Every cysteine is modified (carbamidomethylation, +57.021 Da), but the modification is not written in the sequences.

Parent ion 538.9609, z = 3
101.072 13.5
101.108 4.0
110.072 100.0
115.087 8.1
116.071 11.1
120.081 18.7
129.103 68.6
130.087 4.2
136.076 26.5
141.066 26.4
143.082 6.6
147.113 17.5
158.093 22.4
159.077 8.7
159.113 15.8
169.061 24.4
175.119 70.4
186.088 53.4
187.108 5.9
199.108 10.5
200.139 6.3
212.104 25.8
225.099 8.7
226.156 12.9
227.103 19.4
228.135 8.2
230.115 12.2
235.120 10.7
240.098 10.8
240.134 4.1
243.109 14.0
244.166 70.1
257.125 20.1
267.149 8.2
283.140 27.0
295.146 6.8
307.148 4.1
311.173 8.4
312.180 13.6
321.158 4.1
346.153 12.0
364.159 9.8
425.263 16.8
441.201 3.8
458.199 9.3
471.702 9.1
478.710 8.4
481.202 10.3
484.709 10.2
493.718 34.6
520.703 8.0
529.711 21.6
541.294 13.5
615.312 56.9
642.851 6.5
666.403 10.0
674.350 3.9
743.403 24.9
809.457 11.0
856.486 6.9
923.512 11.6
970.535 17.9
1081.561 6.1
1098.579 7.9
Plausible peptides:
  HPELSKNE[Methyl]QLIHR, fairly high
Molecular formula: C70H115N23O21; Monoisotopic mass: 1613.8638 Da; Explained intensity: 28%; Backbone bonds with an ion: 8 of 12; From protein: Malate dehydrogenase (tca-15, Q7S1D6); Location: 210-222; Taxon: Neurospora crassa
Peak identities:
101.072 13.5 "imm Q"
101.108 4.0 "imm K"
110.072 100.0 "imm H"
115.087 8.1 "?"
116.071 11.1 "?"
120.081 18.7 "?"
129.103 68.6 "?"
130.087 4.2 "?"
136.076 26.5 "?"
141.066 26.4 "?"
143.082 6.6 "?"
147.113 17.5 "?"
158.093 22.4 "y1-NH3"
159.077 8.7 "?"
159.113 15.8 "?"
169.061 24.4 "?"
175.119 70.4 "y1"
186.088 53.4 "?"
187.108 5.9 "?"
199.108 10.5 "?"
200.139 6.3 "?"
212.104 25.8 "?"
225.099 8.7 "?"
226.156 12.9 "?"
227.103 19.4 "?"
228.135 8.2 "?"
230.115 12.2 "?"
235.120 10.7 "b2"
240.098 10.8 "?"
240.134 4.1 "?"
243.109 14.0 "?"
244.166 70.1 "?"
257.125 20.1 "?"
267.149 8.2 "?"
283.140 27.0 "?"
295.146 6.8 "y2-NH3"
307.148 4.1 "?"
311.173 8.4 "?"
312.180 13.6 "y2"
321.158 4.1 "?"
346.153 12.0 "b3-H2O"
364.159 9.8 "b3"
425.263 16.8 "y3"
441.201 3.8 "?"
458.199 9.3 "?"
471.702 9.1 "?"
478.710 8.4 "?"
481.202 10.3 "?"
484.709 10.2 "?"
493.718 34.6 "?"
520.703 8.0 "?"
529.711 21.6 "?"
541.294 13.5 "?"
615.312 56.9 "?"
642.851 6.5 "?"
666.403 10.0 "y5"
674.350 3.9 "b6-H2O"
743.403 24.9 "?"
809.457 11.0 "y6"
856.486 6.9 "?"
923.512 11.6 "y7"
970.535 17.9 "?"
1081.561 6.1 "?"
1098.579 7.9 "?"

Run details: The sample under study is from Neurospora crassa. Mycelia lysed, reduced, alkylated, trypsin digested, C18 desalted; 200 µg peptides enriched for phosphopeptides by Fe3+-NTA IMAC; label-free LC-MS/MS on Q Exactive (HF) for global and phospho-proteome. Experimental condition: strain: FGSC 2489; genotype: wild type; medium: Vogel's salts, pre-grown on 2% sucrose; treatment: cellobiose; dose: 0.5%; time: 2 minute. The protein sample was treated with trypsin for digestion.